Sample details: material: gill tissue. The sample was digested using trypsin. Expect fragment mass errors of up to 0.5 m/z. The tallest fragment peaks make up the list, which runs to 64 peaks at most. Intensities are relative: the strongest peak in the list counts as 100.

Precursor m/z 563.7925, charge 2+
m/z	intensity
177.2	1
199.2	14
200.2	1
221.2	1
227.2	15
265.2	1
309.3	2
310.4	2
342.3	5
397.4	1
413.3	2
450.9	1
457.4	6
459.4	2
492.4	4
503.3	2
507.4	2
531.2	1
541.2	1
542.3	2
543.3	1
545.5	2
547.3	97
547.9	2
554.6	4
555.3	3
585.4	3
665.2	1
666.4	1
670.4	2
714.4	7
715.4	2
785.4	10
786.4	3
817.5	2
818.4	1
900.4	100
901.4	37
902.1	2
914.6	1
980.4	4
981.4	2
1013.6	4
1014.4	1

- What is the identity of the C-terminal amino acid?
  Lysine, i.e. K.

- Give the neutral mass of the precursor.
  Applying (m/z − 1.00728) × 2 yields 1125.570 Da.

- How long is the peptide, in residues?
  The peptide is 9 residues long.

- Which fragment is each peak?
  310.4 (y(2)), 457.4 (y(3)), 585.4 (y(4)), 714.4 (y(5)), 785.4 (y(6)), 900.4 (y(7)), 1013.6 (y(8)), 507.4 (y(8)++), 227.2 (b(2)), 342.3 (b(3)), 413.3 (b(4)), 542.3 (b(5)), 670.4 (b(6)), 817.5 (b(7)), 980.4 (b(8)), 199.2 (a(2)), 715.4 (y(5) M+1), 786.4 (y(6) M+1), 818.4 (b(7) M+1), 901.4 (y(7) M+1), 981.4 (b(8) M+1), 1014.4 (y(8) M+1)

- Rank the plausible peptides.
  IIDAEQFYK [99%]

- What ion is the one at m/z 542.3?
  m/z 542.3 is assigned as b(5), that is, the first 5 residues (IIDAE), charge 1+.

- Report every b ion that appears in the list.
  b2, b3, b4, b5, b6, b7 and b8.